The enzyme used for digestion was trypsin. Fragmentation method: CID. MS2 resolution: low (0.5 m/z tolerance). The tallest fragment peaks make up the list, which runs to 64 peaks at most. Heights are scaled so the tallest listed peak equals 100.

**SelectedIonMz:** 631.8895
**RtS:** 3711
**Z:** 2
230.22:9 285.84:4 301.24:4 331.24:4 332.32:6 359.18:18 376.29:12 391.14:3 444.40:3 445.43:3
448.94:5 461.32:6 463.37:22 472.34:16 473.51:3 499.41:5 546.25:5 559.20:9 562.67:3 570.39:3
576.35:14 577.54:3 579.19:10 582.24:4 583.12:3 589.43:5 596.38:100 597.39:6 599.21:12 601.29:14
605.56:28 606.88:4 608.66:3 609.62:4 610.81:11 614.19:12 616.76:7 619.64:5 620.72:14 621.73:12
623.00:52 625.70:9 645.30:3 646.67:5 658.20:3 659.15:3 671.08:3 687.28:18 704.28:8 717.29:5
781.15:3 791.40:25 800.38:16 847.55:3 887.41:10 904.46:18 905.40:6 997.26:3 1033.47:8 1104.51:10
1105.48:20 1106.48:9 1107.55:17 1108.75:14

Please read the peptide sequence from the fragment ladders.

Precursor record: m/z 631.8895 | charge 2+ | neutral mass 1261.764 Da.

The y ions, taken from the C-terminus, build up from water plus a proton (19.018):
y1 376.29: +357.27 = K(+229.16)
y2 463.37: +87.08 = S
y3 576.35: +112.98 = L/I
y4 704.28: +127.93 = Q
y5 791.40: +87.12 = S
y6 904.46: +113.06 = L/I
The gap from the last y ion to the whole peptide (MH+) is 358.31, which corresponds to E with the terminal +229.16

b series, read from the N-terminus, beginning at a proton (1.007):
b1 359.18: +358.17 = E with the terminal +229.16
b2 472.34: +113.16 = L/I
b3 559.20: +86.86 = S
b4 687.28: +128.08 = Q
b5 800.38: +113.10 = L/I
b6 887.41: +87.03 = S
MH+ less water exceeds the last b ion by 357.35, corresponding to K(+229.16)

Answer: the peptide is [+229.1629]-ELSQLSK[+229.1629], with calculated mass 1261.765 Da. The masses do not tell L from I, so that choice is not read from the ladders.

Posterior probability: 99%
Fragment annotation: a1 at 331.24 | b1 at 359.18 | y1 at 376.29 | y2 at 463.37 | b2 at 472.34 | b2 M+1 at 473.51 | b3 at 559.20 | y3 at 576.35 | y3 M+1 at 577.54 | p-H2O 2+ at 623.00 | b4 at 687.28 | y4 at 704.28 | y5 at 791.40 | b5 at 800.38 | b6 at 887.41 | y6 at 904.46 | y6 M+1 at 905.40